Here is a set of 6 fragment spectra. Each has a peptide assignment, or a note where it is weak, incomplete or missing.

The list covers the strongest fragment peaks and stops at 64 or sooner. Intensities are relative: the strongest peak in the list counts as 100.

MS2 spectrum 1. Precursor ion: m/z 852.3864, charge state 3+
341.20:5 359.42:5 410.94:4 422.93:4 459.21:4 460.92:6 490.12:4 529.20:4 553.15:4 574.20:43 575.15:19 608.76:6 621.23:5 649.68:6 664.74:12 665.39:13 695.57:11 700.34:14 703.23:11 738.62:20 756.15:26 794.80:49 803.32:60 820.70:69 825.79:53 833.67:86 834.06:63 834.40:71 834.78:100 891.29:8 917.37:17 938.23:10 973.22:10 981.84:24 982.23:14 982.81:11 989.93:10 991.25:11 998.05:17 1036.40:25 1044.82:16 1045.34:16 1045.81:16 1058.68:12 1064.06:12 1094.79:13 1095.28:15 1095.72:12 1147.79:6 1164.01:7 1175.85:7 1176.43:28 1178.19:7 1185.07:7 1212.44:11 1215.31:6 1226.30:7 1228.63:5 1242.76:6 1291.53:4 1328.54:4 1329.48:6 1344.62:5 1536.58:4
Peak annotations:
y5: 574.20
y6 +E: 703.23
y8 +ST: 891.29
y19++: 1064.06
b11: 1215.31
b12 +L: 1328.54
b12++: 664.74
b13++ +F: 738.62
b18++: 991.25
y4-H2O: 459.21
b17-H2O++: 917.37
b18-H2O++: 981.84
y5 isotope: 575.15
Likeliest peptide: QDIADQETAENLFTSSTEPSENK with an M+1 precursor, strong, 85%
Molecular formula: C105H164N28O46 | Taxon: Saccharomyces cerevisiae | Neutral mass: 2554.137 Da (M+1 peak)

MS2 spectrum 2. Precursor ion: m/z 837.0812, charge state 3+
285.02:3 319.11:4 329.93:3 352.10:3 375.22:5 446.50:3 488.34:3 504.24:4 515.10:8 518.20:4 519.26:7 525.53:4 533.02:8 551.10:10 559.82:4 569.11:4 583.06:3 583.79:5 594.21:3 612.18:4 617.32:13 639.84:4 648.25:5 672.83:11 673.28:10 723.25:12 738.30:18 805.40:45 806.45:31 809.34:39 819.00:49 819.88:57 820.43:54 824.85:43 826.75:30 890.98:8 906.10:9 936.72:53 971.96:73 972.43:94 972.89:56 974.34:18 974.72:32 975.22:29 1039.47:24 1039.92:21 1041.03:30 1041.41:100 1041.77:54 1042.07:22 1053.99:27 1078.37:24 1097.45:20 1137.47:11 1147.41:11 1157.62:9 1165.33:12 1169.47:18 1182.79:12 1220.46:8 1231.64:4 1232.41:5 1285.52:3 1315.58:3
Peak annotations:
y3 +DLK: 375.22
y4 +E: 504.24
y5 +L: 617.32
y8 +CDT: 936.72
y9++ +Q: 533.02
y10 +T: 1165.33
y11++ +L: 639.84
y20++: 1169.47
b3 +NGL: 285.02
b11: 1231.64
b12++ +L: 672.83
b13++ +T: 723.25
y10-H2O: 1147.41
Likeliest peptide: NGLLSNNQYINLTQCDTLEDLK, moderate, 75%
Neutral mass: 2508.222 Da

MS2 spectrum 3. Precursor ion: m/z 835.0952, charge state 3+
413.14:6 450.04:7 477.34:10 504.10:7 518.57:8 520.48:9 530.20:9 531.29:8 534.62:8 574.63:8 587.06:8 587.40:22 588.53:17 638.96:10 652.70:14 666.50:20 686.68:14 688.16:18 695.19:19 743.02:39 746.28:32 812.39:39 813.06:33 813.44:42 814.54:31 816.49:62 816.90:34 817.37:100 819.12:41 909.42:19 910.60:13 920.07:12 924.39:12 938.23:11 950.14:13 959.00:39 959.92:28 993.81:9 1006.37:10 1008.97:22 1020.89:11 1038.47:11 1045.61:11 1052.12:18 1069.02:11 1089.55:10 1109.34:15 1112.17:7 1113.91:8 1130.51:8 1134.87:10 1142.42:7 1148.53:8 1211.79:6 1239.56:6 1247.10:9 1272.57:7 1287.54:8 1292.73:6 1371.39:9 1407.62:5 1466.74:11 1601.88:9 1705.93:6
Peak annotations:
y4: 530.20
y5 +G: 587.40
y16++: 817.37
y18++ +IT: 924.39
b5: 413.14
b17: 1601.88
b19++ +CL: 909.42
b20++ +V: 959.00
b22++ +GE: 1052.12
b16-H2O++: 743.02
b20-H2O++: 950.14
Likeliest peptide: AAAAQDEITGDGTTTVVCLVGELLR, strong, 90%
Molecular formula: C105H179N29O39S | Taxon: Saccharomyces cerevisiae | Neutral mass: 2502.264 Da

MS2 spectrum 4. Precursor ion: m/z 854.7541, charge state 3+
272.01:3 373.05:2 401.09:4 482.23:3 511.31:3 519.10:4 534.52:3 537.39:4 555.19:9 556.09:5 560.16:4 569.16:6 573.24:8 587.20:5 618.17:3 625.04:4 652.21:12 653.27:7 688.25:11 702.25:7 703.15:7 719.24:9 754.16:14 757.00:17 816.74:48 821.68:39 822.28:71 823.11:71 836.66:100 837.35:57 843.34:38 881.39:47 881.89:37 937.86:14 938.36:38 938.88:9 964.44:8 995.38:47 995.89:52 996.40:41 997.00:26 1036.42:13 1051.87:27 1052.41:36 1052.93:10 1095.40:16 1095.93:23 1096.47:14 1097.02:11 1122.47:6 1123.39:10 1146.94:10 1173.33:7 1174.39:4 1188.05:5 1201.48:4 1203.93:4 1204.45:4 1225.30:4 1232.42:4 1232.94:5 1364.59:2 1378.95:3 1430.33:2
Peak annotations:
y4: 482.23
y16++: 881.39
y17++ +L: 938.36
y18++ +D: 995.89
y19++ +I: 1052.41
y20++ +S: 1095.93
y23++ +GDT: 1232.42
y23+++: 821.68
b3 +VGD: 272.01
b4 +T: 373.05
b6 +SI: 573.24
b7 +D: 688.25
b13++: 652.21
b21++: 1122.47
b6-H2O: 555.19
Likeliest peptide: VGDTSIDLPEATCLIQISSHYGSR, strong, 90%
Molecular formula: C109H176N30O39S | Taxon: Saccharomyces cerevisiae | Neutral mass: 2561.240 Da

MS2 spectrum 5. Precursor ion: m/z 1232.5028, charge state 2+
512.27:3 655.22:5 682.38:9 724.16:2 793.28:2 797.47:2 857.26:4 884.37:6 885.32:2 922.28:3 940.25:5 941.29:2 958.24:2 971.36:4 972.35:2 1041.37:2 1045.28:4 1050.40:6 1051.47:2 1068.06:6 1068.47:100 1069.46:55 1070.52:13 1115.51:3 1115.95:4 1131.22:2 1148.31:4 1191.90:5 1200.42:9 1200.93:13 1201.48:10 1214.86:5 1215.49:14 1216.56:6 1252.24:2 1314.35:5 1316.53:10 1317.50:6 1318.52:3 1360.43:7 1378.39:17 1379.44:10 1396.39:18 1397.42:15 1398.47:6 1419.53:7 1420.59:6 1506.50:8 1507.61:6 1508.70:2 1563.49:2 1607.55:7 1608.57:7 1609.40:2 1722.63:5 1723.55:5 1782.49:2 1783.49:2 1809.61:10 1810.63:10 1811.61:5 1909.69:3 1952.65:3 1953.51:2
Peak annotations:
y9: 922.28
y11 +PE: 1148.31
y14 +DSR: 1506.50
y15 +T: 1607.55
y16 +D: 1722.63
y17 +S: 1809.61
b6: 655.22
b8 +SD: 857.26
b9 +T: 958.24
b12 +DSR: 1316.53
y11-NH3: 1131.22
b7-H2O: 724.16
b9-H2O: 940.25
b13-NH3: 1396.39
a10: 1045.28
b9-H2O isotope: 941.29
b12 isotope: 1317.50
b13-NH3 isotope: 1397.42
y14 isotope: 1507.61
y15 isotope: 1608.57
y16 isotope: 1723.55
y17 isotope: 1810.63
Likeliest peptide: GYEASFSDTDSRPEGMNNSDAIT, strong, 85%
Molecular formula: C100H150N28O43S | Taxon: Saccharomyces cerevisiae | Neutral mass: 2462.991 Da

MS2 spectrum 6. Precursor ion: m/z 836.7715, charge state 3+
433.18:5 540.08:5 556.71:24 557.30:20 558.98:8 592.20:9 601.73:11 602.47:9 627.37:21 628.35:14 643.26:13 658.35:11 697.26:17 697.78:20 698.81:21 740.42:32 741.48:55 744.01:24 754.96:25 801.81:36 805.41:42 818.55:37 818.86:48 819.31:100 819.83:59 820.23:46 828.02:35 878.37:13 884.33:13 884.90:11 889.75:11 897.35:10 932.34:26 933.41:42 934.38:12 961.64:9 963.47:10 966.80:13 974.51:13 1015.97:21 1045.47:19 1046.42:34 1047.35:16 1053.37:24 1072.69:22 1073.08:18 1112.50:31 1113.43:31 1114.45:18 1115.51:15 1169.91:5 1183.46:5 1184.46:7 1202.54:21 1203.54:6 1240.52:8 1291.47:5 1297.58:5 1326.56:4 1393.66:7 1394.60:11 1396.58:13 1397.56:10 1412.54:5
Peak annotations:
y10: 1112.50
y11 +A: 1183.46
y13 +PI: 1393.66
y13++: 697.78
y16++ +QVF: 884.90
b8: 741.48
b14++: 698.81
b21-H2O++: 1072.69
Likeliest peptide: STTPSPGIQVFPIAPSFADTFLSK, moderate, 75%
Neutral mass: 2507.293 Da

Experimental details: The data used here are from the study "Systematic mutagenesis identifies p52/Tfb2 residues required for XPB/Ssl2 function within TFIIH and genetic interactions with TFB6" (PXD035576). Sample organism: Saccharomyces cerevisiae. The proteins were cleaved with trypsin. Instrument: Orbitrap Eclipse. Fragments were measured at unit resolution, so match them within 0.5 m/z.